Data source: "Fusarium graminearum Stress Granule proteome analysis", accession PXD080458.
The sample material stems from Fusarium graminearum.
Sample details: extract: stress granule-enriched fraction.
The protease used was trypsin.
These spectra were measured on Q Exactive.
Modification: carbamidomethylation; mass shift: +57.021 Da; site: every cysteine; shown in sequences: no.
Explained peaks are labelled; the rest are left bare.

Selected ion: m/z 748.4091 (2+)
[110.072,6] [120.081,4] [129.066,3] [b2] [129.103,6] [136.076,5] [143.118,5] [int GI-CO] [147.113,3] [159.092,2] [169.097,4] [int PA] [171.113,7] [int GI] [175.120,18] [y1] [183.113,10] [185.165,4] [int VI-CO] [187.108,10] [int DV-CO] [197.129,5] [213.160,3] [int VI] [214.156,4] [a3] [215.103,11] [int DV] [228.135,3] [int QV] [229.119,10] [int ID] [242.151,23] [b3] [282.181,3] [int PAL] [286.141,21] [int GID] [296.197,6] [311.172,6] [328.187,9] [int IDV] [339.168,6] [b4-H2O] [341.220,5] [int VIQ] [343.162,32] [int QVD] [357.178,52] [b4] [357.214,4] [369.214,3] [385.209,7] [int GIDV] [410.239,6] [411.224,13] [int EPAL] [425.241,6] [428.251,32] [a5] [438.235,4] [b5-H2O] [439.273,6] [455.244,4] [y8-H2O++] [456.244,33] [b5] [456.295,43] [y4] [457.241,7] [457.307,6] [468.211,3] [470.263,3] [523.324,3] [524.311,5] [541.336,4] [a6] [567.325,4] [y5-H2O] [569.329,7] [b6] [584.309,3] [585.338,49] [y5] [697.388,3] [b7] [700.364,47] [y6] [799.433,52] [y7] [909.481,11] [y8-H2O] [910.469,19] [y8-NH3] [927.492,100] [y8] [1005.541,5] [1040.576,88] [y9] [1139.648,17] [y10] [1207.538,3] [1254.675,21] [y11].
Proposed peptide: AGIDVIQVDEPALR (very strong)
Mods: none
Precursor error: -0.4 ppm
Explained intensity: 87%
Bond coverage: 10 of 13
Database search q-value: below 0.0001
Organism: Gibberella zeae
Observed mass: 1494.804 Da
Order not fixed by the main ion series: A1-G2, P11-L13